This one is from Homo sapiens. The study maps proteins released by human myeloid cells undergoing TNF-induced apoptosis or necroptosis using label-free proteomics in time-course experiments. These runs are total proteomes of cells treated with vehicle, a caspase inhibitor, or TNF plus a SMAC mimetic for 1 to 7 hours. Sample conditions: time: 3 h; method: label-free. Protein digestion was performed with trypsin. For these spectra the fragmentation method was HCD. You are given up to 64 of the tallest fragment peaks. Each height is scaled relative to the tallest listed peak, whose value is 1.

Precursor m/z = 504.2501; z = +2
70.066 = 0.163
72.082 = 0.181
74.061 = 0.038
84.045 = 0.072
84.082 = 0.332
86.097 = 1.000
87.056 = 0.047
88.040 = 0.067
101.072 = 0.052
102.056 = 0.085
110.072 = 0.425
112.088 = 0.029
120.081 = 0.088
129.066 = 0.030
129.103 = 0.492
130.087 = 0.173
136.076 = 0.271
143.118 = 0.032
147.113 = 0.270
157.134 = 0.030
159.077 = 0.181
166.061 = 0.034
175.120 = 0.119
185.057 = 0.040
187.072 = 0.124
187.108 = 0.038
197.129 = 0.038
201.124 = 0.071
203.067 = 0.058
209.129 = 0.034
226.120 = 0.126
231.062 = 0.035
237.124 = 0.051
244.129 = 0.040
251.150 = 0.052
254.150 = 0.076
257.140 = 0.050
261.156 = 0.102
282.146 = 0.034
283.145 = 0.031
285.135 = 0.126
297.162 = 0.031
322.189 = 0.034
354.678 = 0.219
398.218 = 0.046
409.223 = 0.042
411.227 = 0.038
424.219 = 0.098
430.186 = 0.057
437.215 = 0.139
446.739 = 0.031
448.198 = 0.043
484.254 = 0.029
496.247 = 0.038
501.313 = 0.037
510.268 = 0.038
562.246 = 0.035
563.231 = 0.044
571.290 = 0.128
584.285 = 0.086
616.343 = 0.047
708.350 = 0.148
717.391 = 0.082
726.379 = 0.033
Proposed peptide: DAIHFYNK 99%
Monoisotopic mass: 1006.4872 Da
Precursor error: -1.6 ppm
Taxon: Homo sapiens
Observed mass: 1006.486 Da
Residues the ladder does not order: none
Fragment matches: 147.113 = y1; 261.156 = y2; 424.219 = y3; 571.290 = y4; 708.350 = y5; 354.678 = y5^2; 446.739 = y7^2; 187.072 = b2; 437.215 = b4; 584.285 = b5; 129.103 = y1-H2O; 130.087 = y1-NH3; 244.129 = y2-NH3; 282.146 = b3-H2O; 88.040 = a1; 159.077 = a2; 409.223 = a4; 251.150 = int. IH; 257.140 = int. HF-CO; 285.135 = int. HF; 322.189 = int. AIH; 398.218 = int. IHF; 448.198 = int. HFY; 562.246 = int. HFYN; 84.082 = Imm-K-NH3; 86.097 = Imm-L/I; 87.056 = Imm-N; 110.072 = Imm-H; 120.081 = Imm-F; 136.076 = Imm-Y